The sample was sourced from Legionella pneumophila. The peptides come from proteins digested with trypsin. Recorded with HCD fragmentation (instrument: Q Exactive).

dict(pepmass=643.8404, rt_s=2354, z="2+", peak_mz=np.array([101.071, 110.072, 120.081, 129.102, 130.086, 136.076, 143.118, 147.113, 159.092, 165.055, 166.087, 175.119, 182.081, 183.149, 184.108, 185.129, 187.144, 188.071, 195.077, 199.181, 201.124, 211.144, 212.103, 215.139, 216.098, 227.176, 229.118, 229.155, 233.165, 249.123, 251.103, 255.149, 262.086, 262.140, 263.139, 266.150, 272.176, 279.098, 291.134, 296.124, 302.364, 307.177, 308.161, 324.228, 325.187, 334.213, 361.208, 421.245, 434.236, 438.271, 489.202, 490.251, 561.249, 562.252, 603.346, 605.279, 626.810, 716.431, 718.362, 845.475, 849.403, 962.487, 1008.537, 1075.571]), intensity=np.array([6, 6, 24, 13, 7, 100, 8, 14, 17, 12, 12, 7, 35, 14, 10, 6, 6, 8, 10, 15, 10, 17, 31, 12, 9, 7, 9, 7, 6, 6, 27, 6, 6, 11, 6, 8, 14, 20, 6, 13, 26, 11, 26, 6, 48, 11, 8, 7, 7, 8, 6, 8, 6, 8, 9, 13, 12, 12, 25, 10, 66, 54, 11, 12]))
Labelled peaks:
147.113,y1 +K
262.140,y2 +D
361.208,y3 +V
490.251,y4 +E
605.279,y5 +D
718.362,y6 +L
849.403,y7 +M
962.487,y8 +I
1075.571,y9 +L
212.103,b2 +NP
325.187,b3 +L
438.271,b4 +I
129.102,y1-H2O
130.086,y1-NH3
195.077,b2-NH3
307.177,b3-H2O
308.161,b3-NH3
421.245,b4-NH3
184.108,a2
324.228,internal PLI
489.202,internal MLDE
Candidate sequences:
* NPLIMLDEVDK	very strong, 99%
Molecular formula: C56H95N13O19S | Monoisotopic mass: 1285.6588 Da | Precursor error: +5.8 ppm | Explained intensity: 41% | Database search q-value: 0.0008
Looks chimeric with: DYYELLEVSR, charge 2, m/z 643.82; its peaks: y1 175.119, b2 279.098, y5 603.346, y6 716.431, y7 845.475, y8 1008.537